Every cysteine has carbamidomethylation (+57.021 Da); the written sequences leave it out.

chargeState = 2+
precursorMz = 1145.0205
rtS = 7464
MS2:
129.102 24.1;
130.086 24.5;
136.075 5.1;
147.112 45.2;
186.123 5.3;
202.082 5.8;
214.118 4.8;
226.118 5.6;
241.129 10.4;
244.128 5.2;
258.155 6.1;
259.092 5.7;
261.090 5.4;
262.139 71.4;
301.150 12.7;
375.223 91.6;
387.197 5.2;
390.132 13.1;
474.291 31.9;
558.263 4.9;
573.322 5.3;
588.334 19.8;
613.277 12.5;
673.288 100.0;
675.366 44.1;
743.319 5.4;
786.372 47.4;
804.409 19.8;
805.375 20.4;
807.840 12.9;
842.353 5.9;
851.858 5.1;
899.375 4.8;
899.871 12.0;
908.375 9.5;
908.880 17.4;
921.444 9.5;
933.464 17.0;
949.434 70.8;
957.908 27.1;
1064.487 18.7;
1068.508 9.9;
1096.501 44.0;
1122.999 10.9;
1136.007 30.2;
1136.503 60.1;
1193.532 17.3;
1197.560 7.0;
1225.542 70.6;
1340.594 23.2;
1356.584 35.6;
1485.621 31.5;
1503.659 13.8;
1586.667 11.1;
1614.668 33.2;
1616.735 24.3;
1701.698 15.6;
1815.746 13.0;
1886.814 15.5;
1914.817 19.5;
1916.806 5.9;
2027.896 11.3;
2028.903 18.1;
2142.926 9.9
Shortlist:
  TREGNDLYFEMEESNVLDK - 0.99
Mods: none
Explained intensity: 95%
Residues whose order the peaks leave open: T1-R2, G4-N5
Ions assigned: 129.102: y1-H2O | 130.086: y1-NH3 | 136.075: imm. Y | 147.112: y1 | 186.123: NV-CO internal | 202.082: SN internal | 214.118: NV internal | 241.129: b2-NH3 | 244.128: y2-H2O | 258.155: b2 | 259.092: EE internal | 261.090: EM internal | 262.139: y2 | 301.150: SNV internal | 375.223: y3 | 387.197: b3 | 390.132: EME internal | 474.291: y4 | 558.263: b5 | 588.334: y5 | 613.277: b10 2+ | 673.288: b6 | 675.366: y6 | 743.319: b12 2+ | 786.372: b7 | 804.409: y7 | 807.840: b13 2+ | 842.353: b14-H2O 2+ | 899.375: b15-H2O 2+ | 899.871: b15-NH3 2+ | 908.375: b15 2+ | 908.880: b15 2+ isotope | 921.444: a8 | 949.434: b8 | 957.908: b16 2+ | 1064.487: y9 | 1068.508: a9 | 1096.501: b9 | 1136.007: precursor-H2O 2+ | 1136.503: precursor-NH3 2+ | 1193.532: y10 | 1225.542: b10 | 1340.594: y11 | 1356.584: b11 | 1485.621: b12 | 1503.659: y12 | 1586.667: a13 | 1614.668: b13 | 1616.735: y13 | 1701.698: b14 | 1815.746: b15 | 1886.814: a16 | 1914.817: b16 | 2027.896: b17 | 2028.903: b17 isotope | 2142.926: b18

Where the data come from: Experimental condition: organism: microbial mat metagenome (Epsilon- and Gammaproteobacteria); material: filamentous microbial biofilm; setting: shallow-water marine gas vent, about 3 m depth; extract: total protein, Laemmli buffer and urea, in-gel trypsin digest; method: label-free nanoLC-MS/MS, C18, Q Exactive HF, data-dependent acquisition. Protease used: trypsin.